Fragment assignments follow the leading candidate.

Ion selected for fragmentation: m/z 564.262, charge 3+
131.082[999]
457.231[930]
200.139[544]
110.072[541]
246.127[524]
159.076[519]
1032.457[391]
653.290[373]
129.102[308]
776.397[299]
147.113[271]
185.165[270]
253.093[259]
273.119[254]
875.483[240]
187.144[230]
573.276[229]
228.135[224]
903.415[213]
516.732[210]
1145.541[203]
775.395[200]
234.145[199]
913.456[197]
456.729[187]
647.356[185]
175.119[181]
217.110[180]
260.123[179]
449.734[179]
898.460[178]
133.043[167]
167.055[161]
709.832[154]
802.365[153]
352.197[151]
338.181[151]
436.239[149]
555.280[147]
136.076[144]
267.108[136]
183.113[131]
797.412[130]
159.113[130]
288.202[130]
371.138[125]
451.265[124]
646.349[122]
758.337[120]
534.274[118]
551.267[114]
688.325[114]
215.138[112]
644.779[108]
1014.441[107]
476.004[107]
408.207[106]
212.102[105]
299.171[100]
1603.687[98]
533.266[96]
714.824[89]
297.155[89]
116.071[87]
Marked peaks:
a2: 131.08
Imm-H: 110.07
b2: 159.08
y9: 1032.46
y11++: 653.29
y1-H2O: 129.10
y1: 147.11
b3: 273.12
y10++: 573.28
y8: 903.42
y9++: 516.73
y10: 1145.54
y2: 234.15
Imm-C(cam): 133.04
y12++: 709.83
y7: 802.37
y4: 436.24
y13-NH3++: 758.34
y5: 551.27
y6: 688.33
y11-NH3++: 644.78
y9-H2O: 1014.44
int(ANL): 299.17
Proposed sequence: SANLC[+57.0215]IETNHDTTSK
Conf.: firm
PTMs: carbamidomethylation on C5
Formula: C67H111N21O28S
Calculated mass: 1689.7628 Da
Intensity explained: 43%
Backbone bonds with an ion: 12 of 14
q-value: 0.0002
Species: Phaffia rhodozyma
Neutral mass: 1689.764 Da
Stretches of unproven order: S1-A2

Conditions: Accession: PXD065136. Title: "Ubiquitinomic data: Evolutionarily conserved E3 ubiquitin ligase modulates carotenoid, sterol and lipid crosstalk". The material is from Phaffia rhodozyma. Enzymatic digestion was performed using trypsin. Acquired on Q Exactive HF-X with HCD.